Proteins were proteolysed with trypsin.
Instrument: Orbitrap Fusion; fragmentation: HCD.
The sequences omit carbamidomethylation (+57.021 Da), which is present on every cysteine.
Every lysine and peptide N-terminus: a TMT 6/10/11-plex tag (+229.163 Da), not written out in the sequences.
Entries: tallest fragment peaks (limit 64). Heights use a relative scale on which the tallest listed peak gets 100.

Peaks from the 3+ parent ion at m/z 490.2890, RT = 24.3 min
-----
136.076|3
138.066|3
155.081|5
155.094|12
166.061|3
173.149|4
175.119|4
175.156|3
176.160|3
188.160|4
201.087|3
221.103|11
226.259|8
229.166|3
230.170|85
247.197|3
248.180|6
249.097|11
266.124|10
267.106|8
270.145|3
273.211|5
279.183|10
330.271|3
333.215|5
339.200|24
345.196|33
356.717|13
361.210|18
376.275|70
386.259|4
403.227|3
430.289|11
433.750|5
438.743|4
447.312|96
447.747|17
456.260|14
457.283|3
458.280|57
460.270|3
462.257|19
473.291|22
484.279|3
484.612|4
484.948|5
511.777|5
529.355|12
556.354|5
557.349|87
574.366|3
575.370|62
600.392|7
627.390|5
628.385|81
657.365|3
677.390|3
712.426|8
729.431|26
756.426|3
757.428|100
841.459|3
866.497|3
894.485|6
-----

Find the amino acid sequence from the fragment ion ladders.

The precursor is at m/z 490.2890, its charge is 3+, and its neutral mass is 1467.845 Da.

y ions in order from the C-terminus, measured from water plus a proton (19.018):
y1 376.275: +357.257 = K(+229.16)
y2 447.312: +71.037 = A
y3 575.370: +128.058 = Q
y4 712.426: +137.056 = H
Gap between the last y ion and the whole peptide (MH+): 756.43 = a stretch that the mass alone does not identify

b ions read from the N-terminal end; the starting point is a proton (1.007):
b1 345.196: +344.189 = D with the terminal +229.16
b2 458.280: +113.084 = L/I
b3 557.349: +99.069 = V
b4 628.385: +71.036 = A
b5 757.428: +129.043 = E
b6 894.485: +137.057 = H
The last b ion falls 556.36 short of MH+ minus water, which corresponds to a stretch that the mass alone does not identify

The peptide assignment is DLVAEHQAK, for which the calculated mass is 1467.845 Da. Telling L from I takes more than these masses.

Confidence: 0.99
Assigned peaks:
mz,ion
201.087,AE internal
230.170,tag ion
249.097,EH-18 internal
266.124,HQ internal
267.106,EH internal
345.196,b1
356.717,y4^2+
376.275,y1
430.289,a2
438.743,b6-18^2+
447.312,y2
447.747,b6^2+
458.280,b2
484.279,p-18^3+
484.612,p-17^3+
484.948,p-17^3+ M+1
511.777,b7^2+
529.355,a3
557.349,b3
575.370,y3
600.392,a4
628.385,b4
712.426,y4
729.431,a5
757.428,b5
866.497,a6
894.485,b6